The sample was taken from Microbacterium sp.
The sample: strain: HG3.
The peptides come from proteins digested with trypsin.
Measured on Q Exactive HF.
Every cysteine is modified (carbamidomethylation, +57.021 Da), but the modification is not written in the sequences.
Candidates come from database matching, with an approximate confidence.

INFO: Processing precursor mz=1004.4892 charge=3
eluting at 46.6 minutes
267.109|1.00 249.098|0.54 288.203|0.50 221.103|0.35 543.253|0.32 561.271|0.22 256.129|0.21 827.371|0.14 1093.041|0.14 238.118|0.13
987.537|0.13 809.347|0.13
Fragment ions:
* 288.203 = y_2 +IR
* 1093.041 = y_21^2
* 267.109 = b_2 +EH
* 827.371 = b_8
* 561.271 = y_9-NH3^2
* 249.098 = b_2-H2O
* 809.347 = b_8-H2O
* 238.118 = int(PGT-H2O)
* 256.129 = int(PGT)
Matches: {"EHPGTFASPPPAVTPASSAASYDRAEEIR": "60%", "another sequence or form": "40%"}
Precursor neutral mass: 3010.446 Da